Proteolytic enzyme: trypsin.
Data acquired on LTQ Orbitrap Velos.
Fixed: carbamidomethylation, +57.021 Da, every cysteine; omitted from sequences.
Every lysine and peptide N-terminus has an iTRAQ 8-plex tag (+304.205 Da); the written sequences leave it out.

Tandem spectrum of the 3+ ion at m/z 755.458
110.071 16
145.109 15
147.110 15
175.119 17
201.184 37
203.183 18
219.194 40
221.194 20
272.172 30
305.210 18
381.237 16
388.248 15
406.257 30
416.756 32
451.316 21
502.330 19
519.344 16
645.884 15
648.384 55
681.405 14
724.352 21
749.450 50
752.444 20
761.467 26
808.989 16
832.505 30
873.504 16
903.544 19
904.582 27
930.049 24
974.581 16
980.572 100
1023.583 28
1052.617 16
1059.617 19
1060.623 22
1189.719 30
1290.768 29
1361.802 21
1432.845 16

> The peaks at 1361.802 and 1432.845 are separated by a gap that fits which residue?
Gap: 71.043 | Match: alanine (A) | Residue mass: 71.037

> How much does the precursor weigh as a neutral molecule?
Result 2263.352 Da; calc: (m/z − 1.00728) × 3.

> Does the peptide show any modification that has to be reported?
No reportable modification.

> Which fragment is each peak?
175.12: y1 | 272.17: y2 | 904.58: y5 | 502.33: y6^2 | 1189.72: y8 | 1290.77: y9 | 645.88: y9^2 | 1361.80: y10 | 681.41: y10^2 | 1432.85: y11 | 752.44: y12^2 | 808.99: y13^2 | 873.50: y14^2 | 930.05: y15^2 | 406.26: b1 | 519.34: b2 | 648.38: b3 | 761.47: b4 | 832.51: b5 | 903.54: b6 | 974.58: b7 | 749.45: parent-H2O^3 | 305.21: intact tag

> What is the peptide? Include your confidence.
{"TIEIAAATGEVSKIPR": 0.99}

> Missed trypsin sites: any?
Missed sites: 1, after K13.

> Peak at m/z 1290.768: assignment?
For m/z 1290.768, the assignment is y9: the last 9 residues (TGEVSKIPR), charge 1+.